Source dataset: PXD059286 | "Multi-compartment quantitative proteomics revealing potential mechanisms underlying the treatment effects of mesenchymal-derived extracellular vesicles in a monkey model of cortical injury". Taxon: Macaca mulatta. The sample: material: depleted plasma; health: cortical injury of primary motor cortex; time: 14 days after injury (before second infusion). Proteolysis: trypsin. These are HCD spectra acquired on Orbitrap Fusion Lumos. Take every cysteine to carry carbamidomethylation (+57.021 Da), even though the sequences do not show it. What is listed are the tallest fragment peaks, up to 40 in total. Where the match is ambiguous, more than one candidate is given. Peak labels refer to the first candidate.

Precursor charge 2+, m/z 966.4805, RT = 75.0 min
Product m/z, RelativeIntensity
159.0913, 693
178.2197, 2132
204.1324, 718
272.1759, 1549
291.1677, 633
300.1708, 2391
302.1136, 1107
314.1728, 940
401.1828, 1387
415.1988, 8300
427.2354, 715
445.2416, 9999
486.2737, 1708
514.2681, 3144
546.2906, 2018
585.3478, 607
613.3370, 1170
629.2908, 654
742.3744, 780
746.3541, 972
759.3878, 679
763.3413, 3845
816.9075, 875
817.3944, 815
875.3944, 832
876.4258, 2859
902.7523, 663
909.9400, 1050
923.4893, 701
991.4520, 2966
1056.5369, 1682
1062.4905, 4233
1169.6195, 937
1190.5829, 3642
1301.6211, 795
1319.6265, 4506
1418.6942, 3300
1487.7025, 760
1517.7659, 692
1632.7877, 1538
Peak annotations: y2 +GK = 204.1324, y3 +S = 291.1677, y5 +PG = 445.2416, y6 +T = 546.2906, y8 +GC = 763.3413, y9 +I = 876.4258, y10 +D = 991.4520, y11 +A = 1062.4905, y12 +K = 1190.5829, y13 +E = 1319.6265, y14 +V = 1418.6942, y15 +V = 1517.7659, y15++ = 759.3878, y16 +D = 1632.7877, y16++ = 816.9075, y17++ +W = 909.9400, b2 +IW = 300.1708, b3 +D = 415.1988, b4 +V = 514.2681, b5 +V = 613.3370, b6 +E = 742.3744, b9 +KAD = 1056.5369, b10 +I = 1169.6195, y5-H2O = 427.2354, y13-H2O = 1301.6211, b8-H2O = 923.4893, a2 = 272.1759, a4 = 486.2737, internal WD = 302.1136, internal DVV = 314.1728, internal WDV = 401.1828, immonium W = 159.0913
Sequence: IWDVVEKADIGCTPGSGK
Confidence: very strong
Mods: only the fixed ones
Formula: C84H134N22O28S
Monoisotopic mass: 1930.9459 Da
Explained intensity: 91%
Residues whose order the peaks leave open: G11-C12, P14-G15, G17-K18